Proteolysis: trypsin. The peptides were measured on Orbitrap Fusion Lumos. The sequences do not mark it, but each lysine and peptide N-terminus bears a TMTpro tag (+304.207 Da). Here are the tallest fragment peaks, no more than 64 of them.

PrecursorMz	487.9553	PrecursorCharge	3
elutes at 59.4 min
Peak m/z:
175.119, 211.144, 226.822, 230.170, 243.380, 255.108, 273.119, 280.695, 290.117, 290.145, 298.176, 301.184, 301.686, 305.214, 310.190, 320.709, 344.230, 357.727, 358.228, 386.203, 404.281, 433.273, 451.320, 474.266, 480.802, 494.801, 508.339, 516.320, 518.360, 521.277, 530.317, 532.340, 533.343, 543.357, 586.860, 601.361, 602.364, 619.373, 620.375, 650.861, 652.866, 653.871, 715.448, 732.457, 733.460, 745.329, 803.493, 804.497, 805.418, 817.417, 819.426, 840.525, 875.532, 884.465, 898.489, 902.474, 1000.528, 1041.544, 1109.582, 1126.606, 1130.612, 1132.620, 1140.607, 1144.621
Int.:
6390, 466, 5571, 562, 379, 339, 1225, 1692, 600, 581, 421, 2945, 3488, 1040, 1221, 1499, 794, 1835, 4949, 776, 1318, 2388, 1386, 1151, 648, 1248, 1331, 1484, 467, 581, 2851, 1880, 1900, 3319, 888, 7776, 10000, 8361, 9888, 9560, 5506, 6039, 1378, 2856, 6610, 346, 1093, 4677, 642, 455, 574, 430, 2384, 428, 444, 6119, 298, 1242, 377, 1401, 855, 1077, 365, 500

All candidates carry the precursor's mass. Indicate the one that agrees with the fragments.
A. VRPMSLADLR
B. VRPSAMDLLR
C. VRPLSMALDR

Pick C, VRPLSMALDR. Count of matched b and y ions: 8 for A, 6 for B and 10 for C.

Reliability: very high
Interpreted peaks: 175.119 (y1) | 273.119 (y2-17) | 280.695 (b2^2) | 290.117 (int(SMA)) | 290.145 (y2) | 298.176 (int(PLS)) | 305.214 (tag ion) | 320.709 (b3-17^2) | 386.203 (y3-17) | 404.281 (b1) | 474.266 (y4) | 494.801 (b6^2) | 521.277 (y9-17^2) | 530.317 (b7^2) | 543.357 (b2-17) | 586.860 (b8^2) | 805.418 (y7) | 840.525 (b5-17) | 884.465 (y8-18) | 902.474 (y8) | 1041.544 (y9-17)